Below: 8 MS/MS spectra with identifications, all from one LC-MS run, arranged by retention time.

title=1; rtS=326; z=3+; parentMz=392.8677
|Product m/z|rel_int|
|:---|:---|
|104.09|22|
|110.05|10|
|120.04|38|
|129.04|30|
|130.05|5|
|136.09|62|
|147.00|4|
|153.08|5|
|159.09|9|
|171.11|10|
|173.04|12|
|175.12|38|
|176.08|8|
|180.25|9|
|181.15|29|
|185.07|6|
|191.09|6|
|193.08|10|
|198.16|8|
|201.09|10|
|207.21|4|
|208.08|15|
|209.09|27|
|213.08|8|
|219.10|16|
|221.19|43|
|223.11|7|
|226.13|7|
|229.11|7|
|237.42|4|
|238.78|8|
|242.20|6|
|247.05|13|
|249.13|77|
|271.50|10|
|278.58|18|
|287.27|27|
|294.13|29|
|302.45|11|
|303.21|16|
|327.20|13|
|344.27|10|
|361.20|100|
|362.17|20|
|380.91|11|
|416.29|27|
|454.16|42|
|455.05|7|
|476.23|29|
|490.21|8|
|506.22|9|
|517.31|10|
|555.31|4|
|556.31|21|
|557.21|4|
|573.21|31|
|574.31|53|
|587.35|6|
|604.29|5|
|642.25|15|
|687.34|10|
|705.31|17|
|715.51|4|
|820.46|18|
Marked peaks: y1 +R at 175.12 | y2 +K at 303.21 | y3 +I at 416.29 | y4 +T at 517.31 | y5 +G at 574.31 | y6 +M at 705.31 | y7 +D at 820.46 | y8²⁺ +M at 476.23 | b2 +QP at 226.13 | b5²⁺ +MDM at 302.45 | y5-H2O at 556.31 | b2-H2O at 208.08 | b2-NH3 at 209.09 | b4-H2O at 454.16 | b6-H2O at 642.25 | a2 at 198.16 | immonium M at 104.09 | b4-H2O iso1 at 455.05 | y5-H2O iso1 at 557.21
Peptide call: QPMDMGTIKR
Confidence: 99%

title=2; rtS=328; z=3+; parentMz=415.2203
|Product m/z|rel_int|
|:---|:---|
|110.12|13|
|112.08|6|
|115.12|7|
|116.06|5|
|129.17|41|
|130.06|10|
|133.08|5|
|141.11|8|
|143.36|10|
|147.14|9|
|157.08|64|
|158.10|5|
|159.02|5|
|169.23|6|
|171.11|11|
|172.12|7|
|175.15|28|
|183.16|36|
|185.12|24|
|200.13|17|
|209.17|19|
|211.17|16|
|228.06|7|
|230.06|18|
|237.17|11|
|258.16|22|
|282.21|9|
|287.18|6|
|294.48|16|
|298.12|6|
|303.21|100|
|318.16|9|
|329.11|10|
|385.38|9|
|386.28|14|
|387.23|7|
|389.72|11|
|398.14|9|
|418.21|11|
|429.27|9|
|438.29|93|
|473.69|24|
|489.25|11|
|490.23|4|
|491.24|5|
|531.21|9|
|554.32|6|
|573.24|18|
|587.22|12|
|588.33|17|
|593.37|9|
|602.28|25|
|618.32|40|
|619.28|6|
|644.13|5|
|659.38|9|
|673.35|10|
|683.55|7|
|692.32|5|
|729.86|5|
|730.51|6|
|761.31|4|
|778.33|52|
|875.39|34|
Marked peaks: y1 +R at 175.15 | y2 +K at 303.21 | y3 +D at 418.21 | y4 +L at 531.21 | y5 +S at 618.32 | y6 +C(+57.02) at 778.33 | y6²⁺ at 389.72 | y7 +P at 875.39 | y7²⁺ at 438.29 | y8²⁺ +A at 473.69 | y10³⁺ +PI at 386.28 | b2 +SP at 185.12 | b3 +I at 298.12 | y6-NH3 at 761.31 | y7-H2O²⁺ at 429.27 | a2 or y1-H2O at 157.08 | y5 iso1 at 619.28
Peptide call: SPIAPC(+57.02)SLDKR
Confidence: 99%

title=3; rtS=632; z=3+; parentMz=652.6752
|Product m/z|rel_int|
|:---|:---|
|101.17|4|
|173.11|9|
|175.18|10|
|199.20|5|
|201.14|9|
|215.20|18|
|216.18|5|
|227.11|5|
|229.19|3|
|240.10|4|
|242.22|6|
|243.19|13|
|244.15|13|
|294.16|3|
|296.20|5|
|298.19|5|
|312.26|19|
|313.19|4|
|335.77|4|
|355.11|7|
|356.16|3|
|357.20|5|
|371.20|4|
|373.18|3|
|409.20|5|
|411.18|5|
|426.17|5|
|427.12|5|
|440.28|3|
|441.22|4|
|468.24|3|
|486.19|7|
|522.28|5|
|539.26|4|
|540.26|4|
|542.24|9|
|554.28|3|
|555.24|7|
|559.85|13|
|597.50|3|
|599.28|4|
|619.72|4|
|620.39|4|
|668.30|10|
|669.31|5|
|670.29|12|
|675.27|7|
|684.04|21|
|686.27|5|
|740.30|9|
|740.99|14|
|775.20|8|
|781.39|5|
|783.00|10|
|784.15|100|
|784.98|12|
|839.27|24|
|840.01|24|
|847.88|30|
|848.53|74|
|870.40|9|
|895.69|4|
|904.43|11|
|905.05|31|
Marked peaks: y15²⁺ at 848.53 | b9²⁺ at 542.24 | y2-H2O at 242.22 | y2-NH3 or b2-H2O at 243.19 | b14²⁺ or y14²⁺ at 784.15 | y16-H2O²⁺ or b16²⁺ at 905.05
Peptide call: EMQPKEVIQATQSPELK
Confidence: 85%
Not ruled out: another sequence or form 15%

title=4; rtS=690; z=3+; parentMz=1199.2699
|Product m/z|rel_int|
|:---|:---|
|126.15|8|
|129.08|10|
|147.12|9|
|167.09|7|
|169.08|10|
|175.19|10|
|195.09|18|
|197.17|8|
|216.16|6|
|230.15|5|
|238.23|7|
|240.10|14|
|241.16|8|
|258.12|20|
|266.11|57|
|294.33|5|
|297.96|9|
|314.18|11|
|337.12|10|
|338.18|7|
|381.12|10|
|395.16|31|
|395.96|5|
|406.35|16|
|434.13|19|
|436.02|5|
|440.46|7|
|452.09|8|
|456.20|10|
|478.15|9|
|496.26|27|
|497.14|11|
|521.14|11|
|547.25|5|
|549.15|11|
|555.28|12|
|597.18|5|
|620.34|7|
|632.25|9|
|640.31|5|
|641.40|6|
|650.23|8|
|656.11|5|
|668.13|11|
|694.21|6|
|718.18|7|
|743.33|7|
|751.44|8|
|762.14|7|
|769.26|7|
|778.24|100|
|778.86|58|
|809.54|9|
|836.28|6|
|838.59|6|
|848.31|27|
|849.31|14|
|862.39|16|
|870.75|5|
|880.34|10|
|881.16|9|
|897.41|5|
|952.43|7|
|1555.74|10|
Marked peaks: y1 +R at 175.19 | y5 at 549.15 | y6 +A at 620.34 | y7 +M at 751.44 | y8 +P at 848.31 | y15²⁺ at 778.24 | y18²⁺ +APA at 897.41 | b2 +EQ at 258.12 | b4 +PP at 452.09 | b2-H2O at 240.10 | b3-H2O at 337.12 | b4-H2O at 434.13 | a2 at 230.15 | y8 iso1 at 849.31
Peptide call: EQPPAETPTDAAVLTSPPAPAPPVTPSKPMAGTTDR
Confidence: 90%

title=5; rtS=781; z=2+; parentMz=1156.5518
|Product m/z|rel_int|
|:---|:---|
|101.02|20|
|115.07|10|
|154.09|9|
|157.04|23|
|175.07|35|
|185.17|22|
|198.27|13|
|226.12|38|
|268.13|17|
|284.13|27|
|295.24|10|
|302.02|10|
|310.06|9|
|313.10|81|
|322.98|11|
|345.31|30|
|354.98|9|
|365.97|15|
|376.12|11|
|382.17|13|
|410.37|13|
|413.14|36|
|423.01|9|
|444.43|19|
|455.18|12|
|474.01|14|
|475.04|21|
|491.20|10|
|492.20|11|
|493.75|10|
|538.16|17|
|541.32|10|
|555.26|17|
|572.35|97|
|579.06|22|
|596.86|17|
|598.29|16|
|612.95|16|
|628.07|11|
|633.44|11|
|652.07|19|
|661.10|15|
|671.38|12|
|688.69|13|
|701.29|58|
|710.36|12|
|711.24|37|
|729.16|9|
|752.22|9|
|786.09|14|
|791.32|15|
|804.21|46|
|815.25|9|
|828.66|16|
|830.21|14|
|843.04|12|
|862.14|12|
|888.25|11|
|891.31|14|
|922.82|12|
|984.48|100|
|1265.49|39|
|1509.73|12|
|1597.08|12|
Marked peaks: y1 +R at 175.07 | y3 +AV at 345.31 | y4 +V at 444.43 | y5 +Q at 572.35 | y6 +E at 701.29 | y8 +PW at 984.48 | y11 +PAL at 1265.49 | y11²⁺ at 633.44 | y13 +ED at 1509.73 | b2 +GV at 157.04 | y5-NH3 at 555.26 | b3-H2O at 226.12 | b4-H2O at 322.98 | b6-H2O at 538.16 | b8-NH3 at 786.09 | a4 at 313.10
Peptide call: GVSPQSC(+57.02)SEDPALPWEQVAVR
Confidence: 99%

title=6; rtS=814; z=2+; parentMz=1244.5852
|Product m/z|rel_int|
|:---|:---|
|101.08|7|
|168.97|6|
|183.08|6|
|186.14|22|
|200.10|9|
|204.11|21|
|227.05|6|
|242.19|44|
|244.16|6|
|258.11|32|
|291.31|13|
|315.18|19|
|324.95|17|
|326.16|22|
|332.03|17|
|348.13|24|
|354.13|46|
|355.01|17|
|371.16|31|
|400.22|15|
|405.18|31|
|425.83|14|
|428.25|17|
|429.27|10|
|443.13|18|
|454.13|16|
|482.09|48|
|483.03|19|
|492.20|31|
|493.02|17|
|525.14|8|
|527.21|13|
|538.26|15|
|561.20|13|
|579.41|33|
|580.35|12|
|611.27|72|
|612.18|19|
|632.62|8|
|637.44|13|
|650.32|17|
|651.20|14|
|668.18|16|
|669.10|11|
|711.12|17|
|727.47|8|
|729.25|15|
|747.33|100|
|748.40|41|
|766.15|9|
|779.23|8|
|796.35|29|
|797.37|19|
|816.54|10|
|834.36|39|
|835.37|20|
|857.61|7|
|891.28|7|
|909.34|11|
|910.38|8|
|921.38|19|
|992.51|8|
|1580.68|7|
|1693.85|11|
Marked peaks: y2 +GK at 204.11 | y3 +S at 291.31 | y4 +G at 348.13 | y5 +G at 405.18 | y6 +S at 492.20 | y7 +S at 579.41 | y8 +A at 650.32 | y9 +P at 747.33 | y10 +S at 834.36 | y11 +S at 921.38 | y12 +A at 992.51 | b3 +(-17.03)-QEI at 354.13 | b4 +Q at 482.09 | b5 +E at 611.27 | b6 +G at 668.18 | b7 +Q at 796.35 | b8 +I at 909.34 | y2-H2O at 186.14 | y7-H2O at 561.20 | y9-H2O at 729.25 | b7-NH3 at 779.23 | b8-H2O at 891.28 | a3 at 326.16 | a4 at 454.13 | b4 iso1 at 483.03 | y7 iso1 at 580.35 | b5 iso1 at 612.18 | y9 iso1 at 748.40 | b7 iso1 at 797.37 | y10 iso1 at 835.37 | b8 iso1 at 910.38
Peptide call: (-17.03)-QEIQEGQINIAMASASSPASSGGSGK
Confidence: 99%

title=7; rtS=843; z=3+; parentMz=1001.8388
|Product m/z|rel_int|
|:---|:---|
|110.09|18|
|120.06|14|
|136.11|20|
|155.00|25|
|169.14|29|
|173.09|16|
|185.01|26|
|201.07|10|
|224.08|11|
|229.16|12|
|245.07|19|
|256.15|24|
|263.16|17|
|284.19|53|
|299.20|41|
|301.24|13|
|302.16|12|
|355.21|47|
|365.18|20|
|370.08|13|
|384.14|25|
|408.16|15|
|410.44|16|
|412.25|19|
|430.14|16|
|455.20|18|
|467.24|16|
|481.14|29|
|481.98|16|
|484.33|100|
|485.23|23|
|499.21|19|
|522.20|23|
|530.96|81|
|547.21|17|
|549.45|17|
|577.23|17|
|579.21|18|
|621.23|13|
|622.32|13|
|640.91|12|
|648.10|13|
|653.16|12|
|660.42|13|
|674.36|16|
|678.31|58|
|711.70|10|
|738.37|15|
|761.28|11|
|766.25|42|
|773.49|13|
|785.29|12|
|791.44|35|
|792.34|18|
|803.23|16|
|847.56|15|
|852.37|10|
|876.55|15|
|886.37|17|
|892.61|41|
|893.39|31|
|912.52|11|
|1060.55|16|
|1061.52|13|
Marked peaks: y4 at 484.33 | y5 +H at 621.23 | y6 +G at 678.31 | y7 +L at 791.44 | y8 +T at 892.61 | y10 +PA at 1060.55 | y10²⁺ at 530.96 | y16²⁺ at 852.37 | b4 at 299.20 | b6 +EA at 499.21 | y6-H2O at 660.42 | y7-H2O at 773.49 | b3-H2O at 224.08 | b6-H2O at 481.14 | immonium H at 110.09 | immonium Y at 136.11 | y4 iso1 at 485.23 | y7 iso1 at 792.34 | y10 iso1 at 1061.52
Peptide call: GSPGEAPSNIYVEVEDEGLPATLGHPVLR
Confidence: 90%

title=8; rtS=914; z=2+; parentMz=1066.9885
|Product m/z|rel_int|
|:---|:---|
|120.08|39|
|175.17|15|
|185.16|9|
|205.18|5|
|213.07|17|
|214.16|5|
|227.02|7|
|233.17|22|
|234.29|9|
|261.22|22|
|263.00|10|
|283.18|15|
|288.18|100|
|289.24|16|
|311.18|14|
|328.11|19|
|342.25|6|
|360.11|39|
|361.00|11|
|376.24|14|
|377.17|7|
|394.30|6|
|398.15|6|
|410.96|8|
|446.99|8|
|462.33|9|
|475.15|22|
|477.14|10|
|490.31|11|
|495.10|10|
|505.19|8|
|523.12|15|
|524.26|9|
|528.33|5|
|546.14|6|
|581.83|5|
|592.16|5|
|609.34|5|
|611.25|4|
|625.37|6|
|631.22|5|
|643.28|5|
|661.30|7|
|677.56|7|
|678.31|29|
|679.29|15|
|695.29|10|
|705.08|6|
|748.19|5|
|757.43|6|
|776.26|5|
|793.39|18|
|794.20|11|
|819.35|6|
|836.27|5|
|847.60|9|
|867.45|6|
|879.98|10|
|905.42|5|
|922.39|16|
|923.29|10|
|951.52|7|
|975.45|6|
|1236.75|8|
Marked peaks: y1 +R at 175.17 | y2 +L at 288.18 | y4 +SD at 490.31 | y6 +ST at 678.31 | y7 +D at 793.39 | y8 +E at 922.39 | b2 +FL at 261.22 | b3 +D at 376.24 | y6-NH3 at 661.30 | y8-NH3 at 905.42 | y11-H2O²⁺ at 609.34 | a2 at 233.17 | y6 iso1 at 679.29 | y7 iso1 at 794.20 | y8 iso1 at 923.29
Peptide call: FLDPDM(+15.99)YSLLEDSTSDLR
Confidence: 90%

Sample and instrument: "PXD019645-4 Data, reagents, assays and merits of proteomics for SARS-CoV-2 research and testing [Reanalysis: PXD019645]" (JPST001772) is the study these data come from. Protease used: trypsin. Mass spectrometer used: Orbitrap Fusion Lumos. Fragment m/z values are accurate only to about 0.5.